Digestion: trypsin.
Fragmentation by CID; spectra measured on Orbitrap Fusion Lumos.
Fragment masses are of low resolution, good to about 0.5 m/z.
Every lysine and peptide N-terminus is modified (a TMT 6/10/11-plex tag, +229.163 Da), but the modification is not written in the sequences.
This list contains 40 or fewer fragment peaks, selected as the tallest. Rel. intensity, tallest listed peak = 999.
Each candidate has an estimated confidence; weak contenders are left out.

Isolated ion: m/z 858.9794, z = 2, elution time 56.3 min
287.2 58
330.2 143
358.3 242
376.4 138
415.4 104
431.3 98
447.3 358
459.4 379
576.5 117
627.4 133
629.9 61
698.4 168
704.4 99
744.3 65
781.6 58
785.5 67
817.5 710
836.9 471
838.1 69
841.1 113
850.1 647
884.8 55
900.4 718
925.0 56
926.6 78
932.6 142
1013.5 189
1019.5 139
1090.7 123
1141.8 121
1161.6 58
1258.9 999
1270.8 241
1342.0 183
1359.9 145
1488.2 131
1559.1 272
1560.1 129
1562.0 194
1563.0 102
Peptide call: GATPAASDIQEAK
Chance of being right: 0.99
Competing matches: none
PTMs: only the fixed ones | Molecular formula: C68[13C]8H127N17[15N]2O25 | Monoisotopic mass: 1715.9460 Da | Mass error: -1.0 ppm | Share of listed intensity explained: 77% | Backbone bonds with an ion: 12 of 12 | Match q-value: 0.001
Interpreted peaks:
287.2  b_1
330.2  a_2
358.3  b_2
376.4  y_1
431.3  a_3
447.3  y_2
459.4  b_3
576.5  y_3
627.4  b_5
629.9  y_10++
698.4  b_6
704.4  y_4
785.5  b_7
817.5  y_5
850.1  p-H2O++
900.4  b_8
932.6  y_6
1013.5  b_9
1019.5  y_7
1090.7  y_8
1141.8  b_10
1161.6  y_9
1258.9  y_10
1270.8  b_11
1342.0  b_12
1359.9  y_11